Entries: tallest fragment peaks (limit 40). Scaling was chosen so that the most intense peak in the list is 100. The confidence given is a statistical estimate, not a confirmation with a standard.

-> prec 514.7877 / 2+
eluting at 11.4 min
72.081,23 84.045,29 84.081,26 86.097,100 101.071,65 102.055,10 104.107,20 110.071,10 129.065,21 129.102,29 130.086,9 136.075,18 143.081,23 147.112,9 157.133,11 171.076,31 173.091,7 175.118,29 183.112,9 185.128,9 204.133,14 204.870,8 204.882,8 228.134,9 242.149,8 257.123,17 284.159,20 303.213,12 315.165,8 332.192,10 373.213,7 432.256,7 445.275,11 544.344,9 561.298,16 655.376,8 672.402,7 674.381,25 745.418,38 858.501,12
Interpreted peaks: imm(E-H2O) (84.045), imm(K-NH3) (84.081), imm(L/I) (86.097), imm(E) (102.055), a2 (143.081), internal-AL-CO (157.133), b2 (171.076), y1 (175.118), internal-AL (185.128), b3 (284.159), y2 (303.213), y6 2+ (373.213), y3 (432.256), y4 (561.298), y5 (674.381), y6 (745.418), y7 (858.501)
Candidates:
- (+42.01)-GALALEEKR	0.85
Calculated mass: 1027.5662 Da | Precursor mass error: -5.2 ppm | Cleavages seen: 7 of 8 | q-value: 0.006 | Species: Mus musculus | Neutral mass: 1027.561 Da | Order not shown by the fragments: G1-A2

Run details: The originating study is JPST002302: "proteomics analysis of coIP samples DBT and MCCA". organism=Mus musculus. Conditions of this sample: genotype: wild type; treatment: anti-MCCA antibody pull-down. Enzymatic digestion was performed using trypsin. Spectra were acquired by HCD fragmentation; the instrument was Q Exactive.